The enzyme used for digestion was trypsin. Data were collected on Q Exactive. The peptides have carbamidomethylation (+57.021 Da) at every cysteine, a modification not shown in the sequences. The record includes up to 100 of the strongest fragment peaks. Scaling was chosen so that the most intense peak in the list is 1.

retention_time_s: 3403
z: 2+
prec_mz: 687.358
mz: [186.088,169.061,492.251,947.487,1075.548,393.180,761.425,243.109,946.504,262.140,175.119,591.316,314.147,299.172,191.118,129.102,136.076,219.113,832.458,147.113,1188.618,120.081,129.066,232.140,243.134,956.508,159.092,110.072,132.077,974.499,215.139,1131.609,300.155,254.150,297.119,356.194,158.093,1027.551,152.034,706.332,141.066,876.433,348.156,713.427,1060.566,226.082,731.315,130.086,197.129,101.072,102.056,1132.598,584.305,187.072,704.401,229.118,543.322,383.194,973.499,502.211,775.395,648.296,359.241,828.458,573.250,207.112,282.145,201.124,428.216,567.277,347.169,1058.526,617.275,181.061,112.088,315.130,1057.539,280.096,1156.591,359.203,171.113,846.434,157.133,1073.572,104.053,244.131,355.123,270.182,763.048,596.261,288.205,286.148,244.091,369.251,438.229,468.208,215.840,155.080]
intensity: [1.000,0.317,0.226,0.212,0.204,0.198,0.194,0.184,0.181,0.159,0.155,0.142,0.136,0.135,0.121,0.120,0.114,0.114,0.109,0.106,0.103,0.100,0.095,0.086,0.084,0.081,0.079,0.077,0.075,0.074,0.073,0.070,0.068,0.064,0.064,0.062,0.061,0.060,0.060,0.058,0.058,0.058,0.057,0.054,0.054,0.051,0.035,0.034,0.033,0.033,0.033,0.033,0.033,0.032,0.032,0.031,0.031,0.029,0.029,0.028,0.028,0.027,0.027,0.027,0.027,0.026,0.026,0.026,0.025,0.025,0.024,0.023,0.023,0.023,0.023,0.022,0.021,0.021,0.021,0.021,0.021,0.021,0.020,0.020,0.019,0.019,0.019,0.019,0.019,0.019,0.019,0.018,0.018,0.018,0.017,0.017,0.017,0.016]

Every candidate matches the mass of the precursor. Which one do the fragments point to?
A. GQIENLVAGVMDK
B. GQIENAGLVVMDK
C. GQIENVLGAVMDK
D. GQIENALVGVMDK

The answer is GQIENAGLVVMDK, option B.

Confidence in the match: almost certain
Peak labels: 101.072 [imm Q], 102.056 [imm E], 104.053 [imm M], 129.066 [internal-AG], 129.102 [y1-H2O], 130.086 [y1-NH3], 147.113 [y1], 158.093 [a2], 169.061 [b2-NH3], 171.113 [internal-GL], 186.088 [b2], 215.139 [internal-IE-CO], 226.082 [internal-EN-H2O], 243.109 [internal-NAG], 243.134 [internal-IE], 244.091 [internal-EN], 244.131 [y2-H2O], 262.140 [y2], 270.182 [internal-GLV], 282.145 [b3-NH3], 297.119 [internal-ENA-H2O], 299.172 [b3], 315.130 [internal-ENA], 356.194 [internal-NAGL], 369.251 [internal-GLVV], 393.180 [y3], 428.216 [b4], 492.251 [y4], 591.316 [y5], 596.261 [b6-NH3], 704.401 [y6], 761.425 [y7], 832.458 [y8], 946.504 [y9], 1057.539 [y10-H2O], 1058.526 [y10-NH3], 1075.548 [y10], 1188.618 [y11]
Likely interfering peptide: AFEAGADGIIASPR, charge 2, m/z 687.86; its peaks: 175.119 [y1], 219.113 [b2], 348.156 [b3], 359.203 [y3], 543.322 [y5], 713.427 [y7], 828.458 [y8], 1027.551 [y11], 1156.591 [y12]